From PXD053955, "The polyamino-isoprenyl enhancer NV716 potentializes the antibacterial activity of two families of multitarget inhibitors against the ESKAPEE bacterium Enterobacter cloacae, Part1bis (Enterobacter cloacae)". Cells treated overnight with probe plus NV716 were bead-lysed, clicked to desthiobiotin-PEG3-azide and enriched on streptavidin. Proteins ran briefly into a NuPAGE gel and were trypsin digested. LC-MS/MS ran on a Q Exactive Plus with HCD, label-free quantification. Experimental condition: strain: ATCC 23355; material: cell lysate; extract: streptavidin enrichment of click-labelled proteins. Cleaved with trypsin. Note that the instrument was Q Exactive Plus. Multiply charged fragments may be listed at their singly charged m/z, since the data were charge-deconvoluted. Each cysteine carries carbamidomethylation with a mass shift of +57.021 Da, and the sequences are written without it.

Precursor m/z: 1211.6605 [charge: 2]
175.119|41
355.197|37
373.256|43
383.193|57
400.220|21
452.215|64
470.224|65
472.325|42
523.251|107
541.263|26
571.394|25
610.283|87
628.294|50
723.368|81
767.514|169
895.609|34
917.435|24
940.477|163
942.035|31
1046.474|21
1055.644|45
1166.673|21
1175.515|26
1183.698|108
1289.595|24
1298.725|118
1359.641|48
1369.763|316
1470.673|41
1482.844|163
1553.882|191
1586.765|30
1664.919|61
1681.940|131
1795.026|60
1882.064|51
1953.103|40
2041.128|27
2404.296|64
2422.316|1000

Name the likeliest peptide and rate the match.
[Gln->pyro-Glu]-QGTLSASLQAIADQCKPVVVVVR
Estimated confidence: 99%

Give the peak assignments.
y_1 (175.119), a_4 (355.197), y_3 (373.256), b_4 (383.193), int. ASLQ (400.220), b_5-18 (452.215), b_5 (470.224), y_4 (472.325), b_6-18 (523.251), b_6 (541.263), y_5 (571.394), b_7-18 (610.283), b_7 (628.294), b_8-18 (723.368), y_7 (767.514), y_8 (895.609), b_10 (940.477), y_9 (1055.644), y_10-17 (1166.673), y_10 (1183.698), y_11 (1298.725), y_12 (1369.763), y_13 (1482.844), y_14 (1553.882), y_15-17 (1664.919), y_15 (1681.940), y_16 (1795.026), y_17 (1882.064), y_18 (1953.103), parent (2422.316)

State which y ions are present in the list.
y1, y3, y4, y5, y7, y8, y9, y10, y11, y12, y13, y14, y15, y16, y17 and y18.

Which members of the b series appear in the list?
b4, b5, b6, b7 and b10.

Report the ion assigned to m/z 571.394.
The m/z 571.394 peak is y_5, meaning the last 5 residues (VVVVR), charge 1+.

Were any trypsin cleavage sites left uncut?
None present.